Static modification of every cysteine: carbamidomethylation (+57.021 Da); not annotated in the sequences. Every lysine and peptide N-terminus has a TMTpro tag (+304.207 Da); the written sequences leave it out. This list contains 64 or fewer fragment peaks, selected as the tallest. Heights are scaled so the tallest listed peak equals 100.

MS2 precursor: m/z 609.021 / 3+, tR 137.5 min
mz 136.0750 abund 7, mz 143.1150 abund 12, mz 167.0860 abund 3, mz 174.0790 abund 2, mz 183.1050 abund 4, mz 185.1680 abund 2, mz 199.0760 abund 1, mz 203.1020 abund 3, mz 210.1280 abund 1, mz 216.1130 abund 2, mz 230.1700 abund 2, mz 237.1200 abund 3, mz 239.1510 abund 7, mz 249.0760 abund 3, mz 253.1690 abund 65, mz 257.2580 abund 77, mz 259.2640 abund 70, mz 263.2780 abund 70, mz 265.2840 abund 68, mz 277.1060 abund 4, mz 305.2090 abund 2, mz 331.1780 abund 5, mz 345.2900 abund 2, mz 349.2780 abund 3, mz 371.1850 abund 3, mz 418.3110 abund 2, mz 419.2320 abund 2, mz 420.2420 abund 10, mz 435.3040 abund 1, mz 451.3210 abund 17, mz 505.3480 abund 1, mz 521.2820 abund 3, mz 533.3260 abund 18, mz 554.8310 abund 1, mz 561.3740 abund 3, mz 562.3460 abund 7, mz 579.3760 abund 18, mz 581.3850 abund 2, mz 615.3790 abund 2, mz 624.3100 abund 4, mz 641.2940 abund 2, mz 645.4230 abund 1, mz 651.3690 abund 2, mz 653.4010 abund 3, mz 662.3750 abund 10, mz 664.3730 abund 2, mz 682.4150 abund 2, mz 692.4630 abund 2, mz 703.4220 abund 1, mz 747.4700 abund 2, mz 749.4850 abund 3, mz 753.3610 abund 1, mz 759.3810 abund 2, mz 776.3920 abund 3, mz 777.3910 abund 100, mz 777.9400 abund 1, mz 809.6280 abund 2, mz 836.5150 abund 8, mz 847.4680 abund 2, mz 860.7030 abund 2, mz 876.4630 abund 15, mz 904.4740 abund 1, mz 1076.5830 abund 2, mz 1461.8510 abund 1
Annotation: y1 (451.32); y2 (579.38); y3 (692.46); y4 (749.49); y5 (836.52); y10++ (703.42); b1 (420.24); b2 (533.33); b3 (662.38); b4 (777.39); b5 (876.46); b7 (1076.58); y2-NH3 (562.35); b4-H2O (759.38)
Interpretation: DIEDVLSGIQK (secure, 99%)
Molecular formula: C68[13C]14H139N15[15N]4O26; Share of listed intensity explained: 31%; Bond coverage: 10 of 10

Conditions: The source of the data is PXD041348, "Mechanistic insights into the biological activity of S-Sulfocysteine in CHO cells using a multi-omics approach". The sample was taken from Cricetulus griseus. The sample: run type: fraction series; strain: CHO-K1 GS; material: cells; extract: tryptic peptides, high pH reversed-phase fraction; fraction: fraction 3. The protease used was trypsin. Instrument = timsTOF Pro.